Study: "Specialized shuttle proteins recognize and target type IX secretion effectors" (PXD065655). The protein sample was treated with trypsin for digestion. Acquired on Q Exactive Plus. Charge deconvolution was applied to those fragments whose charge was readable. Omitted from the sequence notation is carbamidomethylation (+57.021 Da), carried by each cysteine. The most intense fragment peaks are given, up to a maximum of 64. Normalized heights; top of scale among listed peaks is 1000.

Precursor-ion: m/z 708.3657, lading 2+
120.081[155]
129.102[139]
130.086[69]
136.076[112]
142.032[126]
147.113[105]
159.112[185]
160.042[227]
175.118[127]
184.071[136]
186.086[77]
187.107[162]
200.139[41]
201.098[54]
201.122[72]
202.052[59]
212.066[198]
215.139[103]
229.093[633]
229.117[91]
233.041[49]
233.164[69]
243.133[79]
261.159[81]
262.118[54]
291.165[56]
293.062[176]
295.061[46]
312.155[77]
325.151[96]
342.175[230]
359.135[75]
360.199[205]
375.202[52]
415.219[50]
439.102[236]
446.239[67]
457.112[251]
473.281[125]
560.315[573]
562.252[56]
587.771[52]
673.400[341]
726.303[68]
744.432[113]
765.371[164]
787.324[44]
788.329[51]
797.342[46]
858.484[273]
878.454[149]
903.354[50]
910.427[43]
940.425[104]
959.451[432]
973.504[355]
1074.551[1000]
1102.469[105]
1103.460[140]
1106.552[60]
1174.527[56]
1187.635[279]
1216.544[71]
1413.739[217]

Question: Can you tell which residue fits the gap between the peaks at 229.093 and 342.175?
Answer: That is a gap of 113.082, so it matches leucine or isoleucine (L/I) (residue mass 113.084).

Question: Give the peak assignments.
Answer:
y1: 175.118
int. NA: 186.086
a2: 201.098
int. IS: 201.122
b2-NH3: 212.066
int. LT: 215.139
b2: 229.093
b3-NH3: 325.151
b3: 342.175
y3: 360.199
y4: 473.281
y5: 560.315
y6: 673.400
b7-NH3: 726.303
y7: 744.432
y8: 858.484
y9: 973.504
y10: 1074.551
y11: 1187.635

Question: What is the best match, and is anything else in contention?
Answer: NNLTDNAISIGQR
Chance of being right: 0.99
Next best: none